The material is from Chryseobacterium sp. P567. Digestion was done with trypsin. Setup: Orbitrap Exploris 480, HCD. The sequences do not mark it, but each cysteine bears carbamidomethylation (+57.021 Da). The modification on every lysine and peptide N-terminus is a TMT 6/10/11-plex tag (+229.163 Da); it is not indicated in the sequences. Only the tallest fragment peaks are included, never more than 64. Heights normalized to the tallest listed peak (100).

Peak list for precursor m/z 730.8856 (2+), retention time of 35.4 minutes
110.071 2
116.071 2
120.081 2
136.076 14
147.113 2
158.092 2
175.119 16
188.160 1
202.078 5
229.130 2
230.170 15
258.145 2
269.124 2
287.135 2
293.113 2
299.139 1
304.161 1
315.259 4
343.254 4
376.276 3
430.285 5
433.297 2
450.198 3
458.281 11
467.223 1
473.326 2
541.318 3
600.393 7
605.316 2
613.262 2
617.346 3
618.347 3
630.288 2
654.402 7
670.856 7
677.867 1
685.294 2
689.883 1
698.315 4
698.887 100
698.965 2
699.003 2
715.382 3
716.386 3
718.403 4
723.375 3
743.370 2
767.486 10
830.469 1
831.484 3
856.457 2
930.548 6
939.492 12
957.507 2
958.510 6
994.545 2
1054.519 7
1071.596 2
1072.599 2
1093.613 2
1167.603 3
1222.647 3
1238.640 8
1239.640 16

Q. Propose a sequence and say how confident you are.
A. {"LDM(+15.99)IIYYER": 0.99}

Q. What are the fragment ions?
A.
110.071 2 ?
116.071 2 ?
120.081 2 ?
136.076 14 immonium Y
147.113 2 ?
158.092 2 y1-NH3+
175.119 16 y1+
188.160 1 ?
202.078 5 ?
229.130 2 ?
230.170 15 whole tag
258.145 2 ?
269.124 2 ?
287.135 2 y2-NH3+
293.113 2 ?
299.139 1 ?
304.161 1 y2+
315.259 4 a1+
343.254 4 b1+
376.276 3 ?
430.285 5 a2+
433.297 2 ?
450.198 3 y3-NH3+
458.281 11 b2+
467.223 1 y3+
473.326 2 ?
541.318 3 b3-CH4SO+
600.393 7 ?
605.316 2 b3+
613.262 2 y4-NH3+
617.346 3 ?
618.347 3 ?
630.288 2 y4+
654.402 7 b4-CH4SO+
670.856 7 ?
677.867 1 ?
685.294 2 ?
689.883 1 ?
698.315 4 ?
698.887 100 precursor-CH4SO++
698.965 2 ?
699.003 2 ?
715.382 3 ?
716.386 3 ?
718.403 4 b4+
723.375 3 ?
743.370 2 y5+
767.486 10 b5-CH4SO+
830.469 1 ?
831.484 3 b5+
856.457 2 y6+
930.548 6 b6-CH4SO+
939.492 12 y7-CH4SO+
957.507 2 ?
958.510 6 ?
994.545 2 b6+
1054.519 7 y8-CH4SO+
1071.596 2 ?
1072.599 2 ?
1093.613 2 b7-CH4SO+
1167.603 3 ?
1222.647 3 b8-CH4SO+
1238.640 8 ?
1239.640 16 ?

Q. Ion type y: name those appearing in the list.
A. y1, y2, y3, y4, y5 and y6.

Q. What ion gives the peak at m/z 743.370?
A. The ion y5+ accounts for m/z 743.370: the last 5 residues (IYYER), charge 1+.

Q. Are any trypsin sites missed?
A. The peptide contains none.